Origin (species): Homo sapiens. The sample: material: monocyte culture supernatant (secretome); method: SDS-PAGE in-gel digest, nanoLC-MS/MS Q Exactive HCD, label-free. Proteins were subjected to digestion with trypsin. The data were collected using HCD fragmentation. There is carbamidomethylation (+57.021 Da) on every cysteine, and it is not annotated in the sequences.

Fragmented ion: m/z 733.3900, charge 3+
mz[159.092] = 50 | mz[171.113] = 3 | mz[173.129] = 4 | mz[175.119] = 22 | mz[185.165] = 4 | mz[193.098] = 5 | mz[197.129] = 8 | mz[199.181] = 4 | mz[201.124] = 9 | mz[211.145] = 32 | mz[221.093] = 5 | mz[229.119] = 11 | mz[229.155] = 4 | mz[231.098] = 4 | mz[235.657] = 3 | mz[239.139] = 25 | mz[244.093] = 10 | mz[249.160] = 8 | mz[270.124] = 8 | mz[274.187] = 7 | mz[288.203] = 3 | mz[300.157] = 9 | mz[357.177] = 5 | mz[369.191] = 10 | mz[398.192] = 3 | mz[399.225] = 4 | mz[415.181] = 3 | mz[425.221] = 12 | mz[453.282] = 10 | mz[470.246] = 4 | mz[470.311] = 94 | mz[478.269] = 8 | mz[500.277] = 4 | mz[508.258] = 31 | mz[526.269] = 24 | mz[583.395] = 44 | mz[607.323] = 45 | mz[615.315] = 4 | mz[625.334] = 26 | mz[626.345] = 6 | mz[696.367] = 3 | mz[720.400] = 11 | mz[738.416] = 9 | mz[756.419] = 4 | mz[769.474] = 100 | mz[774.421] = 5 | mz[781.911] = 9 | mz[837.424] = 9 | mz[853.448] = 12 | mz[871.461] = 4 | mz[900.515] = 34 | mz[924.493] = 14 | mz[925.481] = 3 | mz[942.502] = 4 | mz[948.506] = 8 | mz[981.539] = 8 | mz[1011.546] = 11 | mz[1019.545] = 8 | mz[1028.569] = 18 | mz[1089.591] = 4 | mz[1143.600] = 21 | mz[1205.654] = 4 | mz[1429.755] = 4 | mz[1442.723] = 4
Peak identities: 175.12: y1 +R, 274.19: y2 +V, 470.31: y4 +PV, 235.66: y4^2, 583.40: y5 +L, 769.47: y6 +W, 900.52: y7 +M, 1028.57: y8 +Q, 1143.60: y9 +D, 756.42: b6, 871.46: b7 +D, 942.50: b8 +A, 453.28: y4-NH3, 1011.55: y8-NH3, 1019.55: y17-NH3^2, 239.14: b2-H2O, 425.22: b3-H2O, 526.27: b4-H2O, 625.33: b5-H2O, 738.42: b6-H2O, 853.45: b7-H2O, 924.49: b8-H2O, 229.16: a2, 173.13: int. TV-CO, 197.13: int. PV, 201.12: int. TV, 211.15: int. LP, 229.12: int. LD, 244.09: int. DQ, 300.16: int. LDA, 357.18: int. IDQ, 399.23: int. VLDA, 415.18: int. DAID, 159.09: immonium W
Top hit: [Acetyl]-TLWTVLDAIDQMWLPVVR - highly likely, 90%
PTMs: acetylation on the N-terminus; Molecular formula: C103H160N24O27S; Monoisotopic mass: 2197.1605 Da; Mass error: -5.6 ppm; Intensity explained: 74%; Observed mass: 2197.148 Da; Residues the ladder does not order: T1-L6, P15-V16